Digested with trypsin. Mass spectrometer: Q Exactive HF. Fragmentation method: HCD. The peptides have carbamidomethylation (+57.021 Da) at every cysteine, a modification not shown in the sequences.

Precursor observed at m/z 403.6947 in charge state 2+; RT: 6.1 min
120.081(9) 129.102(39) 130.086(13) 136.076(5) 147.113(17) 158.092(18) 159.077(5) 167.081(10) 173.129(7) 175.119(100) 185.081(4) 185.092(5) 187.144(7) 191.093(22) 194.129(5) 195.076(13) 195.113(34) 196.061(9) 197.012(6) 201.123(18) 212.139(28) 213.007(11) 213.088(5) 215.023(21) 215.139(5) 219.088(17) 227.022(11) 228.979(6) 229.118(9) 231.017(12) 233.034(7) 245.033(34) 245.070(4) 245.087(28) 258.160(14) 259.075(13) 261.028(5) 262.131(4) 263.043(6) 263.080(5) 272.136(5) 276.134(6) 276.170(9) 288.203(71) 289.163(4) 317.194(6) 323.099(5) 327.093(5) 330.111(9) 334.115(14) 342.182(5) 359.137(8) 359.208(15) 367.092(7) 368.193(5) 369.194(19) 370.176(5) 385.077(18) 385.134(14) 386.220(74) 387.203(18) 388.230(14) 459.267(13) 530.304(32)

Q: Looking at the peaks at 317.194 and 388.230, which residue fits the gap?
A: The observed gap, 71.036, agrees with the residue mass of alanine (A), 71.037.

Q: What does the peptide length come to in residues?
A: Number of residues: 8.

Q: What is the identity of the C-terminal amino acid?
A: Arginine [R].

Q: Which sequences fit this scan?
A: {"EM(+15.99)AAAAAR": "near certain, 99%"}

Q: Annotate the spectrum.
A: y1-NH3 at 158.092, y1 at 175.119, b2-CH4SO at 213.088, b2-H2O at 259.075, y3 at 317.194, b3-H2O at 330.111, y4 at 388.230, y5 at 459.267, y6 at 530.304